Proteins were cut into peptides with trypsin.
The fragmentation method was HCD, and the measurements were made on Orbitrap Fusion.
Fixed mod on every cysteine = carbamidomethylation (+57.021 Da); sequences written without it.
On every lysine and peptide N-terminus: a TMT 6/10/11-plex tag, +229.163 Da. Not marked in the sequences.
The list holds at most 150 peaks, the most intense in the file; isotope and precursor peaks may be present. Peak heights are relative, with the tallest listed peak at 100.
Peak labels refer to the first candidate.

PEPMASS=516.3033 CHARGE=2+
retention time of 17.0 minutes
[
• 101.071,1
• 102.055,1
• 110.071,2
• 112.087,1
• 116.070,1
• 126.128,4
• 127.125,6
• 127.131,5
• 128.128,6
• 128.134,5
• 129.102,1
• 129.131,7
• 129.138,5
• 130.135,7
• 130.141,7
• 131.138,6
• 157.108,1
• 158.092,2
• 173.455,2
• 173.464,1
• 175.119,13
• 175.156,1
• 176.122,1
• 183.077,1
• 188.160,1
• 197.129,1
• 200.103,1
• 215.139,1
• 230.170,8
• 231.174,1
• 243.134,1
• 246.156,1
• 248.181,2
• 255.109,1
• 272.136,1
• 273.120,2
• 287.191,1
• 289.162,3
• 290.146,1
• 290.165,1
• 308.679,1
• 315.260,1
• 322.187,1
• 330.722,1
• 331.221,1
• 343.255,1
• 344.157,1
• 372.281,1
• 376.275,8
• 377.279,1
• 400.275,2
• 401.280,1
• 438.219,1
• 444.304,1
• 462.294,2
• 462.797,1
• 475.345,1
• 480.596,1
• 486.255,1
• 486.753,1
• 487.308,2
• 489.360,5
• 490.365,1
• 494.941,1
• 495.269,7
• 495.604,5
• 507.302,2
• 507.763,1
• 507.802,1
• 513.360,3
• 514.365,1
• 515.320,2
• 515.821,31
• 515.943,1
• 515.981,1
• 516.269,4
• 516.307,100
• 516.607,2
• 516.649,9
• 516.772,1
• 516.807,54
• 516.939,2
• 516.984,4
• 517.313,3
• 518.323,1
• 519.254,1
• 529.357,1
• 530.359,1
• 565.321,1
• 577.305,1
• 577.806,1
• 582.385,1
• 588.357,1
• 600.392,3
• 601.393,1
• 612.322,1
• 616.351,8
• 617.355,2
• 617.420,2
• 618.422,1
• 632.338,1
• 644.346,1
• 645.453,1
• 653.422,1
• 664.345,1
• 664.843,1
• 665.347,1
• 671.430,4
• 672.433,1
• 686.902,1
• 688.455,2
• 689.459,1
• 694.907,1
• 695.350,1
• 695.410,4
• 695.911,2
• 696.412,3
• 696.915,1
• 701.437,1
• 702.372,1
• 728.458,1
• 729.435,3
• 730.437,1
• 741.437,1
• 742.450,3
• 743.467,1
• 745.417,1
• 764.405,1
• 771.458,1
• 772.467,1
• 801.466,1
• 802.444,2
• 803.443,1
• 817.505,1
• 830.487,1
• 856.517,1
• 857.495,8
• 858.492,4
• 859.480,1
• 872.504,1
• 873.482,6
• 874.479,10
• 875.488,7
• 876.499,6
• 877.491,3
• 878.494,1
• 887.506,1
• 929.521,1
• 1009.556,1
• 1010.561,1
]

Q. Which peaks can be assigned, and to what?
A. 175.119 = y1 +R; 290.146 = y2 +D; 519.254 = y5 +SAA; 632.338 = y6 +I; 745.417 = y7 +I; 287.191 = b1 +G; 400.275 = b2 +I; 513.360 = b3 +I; 600.392 = b4 +S; 671.430 = b5 +A; 857.495 = b7 +AD; 157.108 = y1-H2O; 158.092 = y1-NH3; 272.136 = y2-H2O; 273.120 = y2-NH3; 344.157 = y3-NH3; 582.385 = b4-H2O; 653.422 = b5-H2O; 372.281 = a2; 507.302 = precursor-H2O++; 516.307 = precursor++; 112.087 = R-NH3 immonium; 230.170 = whole tag; 126.128 = tag reporter; 127.125 = tag reporter; 127.131 = tag reporter; 128.128 = tag reporter; 128.134 = tag reporter; 129.131 = tag reporter; 129.138 = tag reporter; 130.135 = tag reporter; 130.141 = tag reporter; 131.138 = tag reporter; 176.122 = y1 isotope; 231.174 = whole tag isotope; 401.280 = b2 isotope; 507.802 = precursor-H2O++ isotope; 514.365 = b3 isotope; 601.393 = b4 isotope; 672.433 = b5 isotope; 858.492 = b7 isotope

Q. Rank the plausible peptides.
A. GIISAADR
Probability correct: 0.99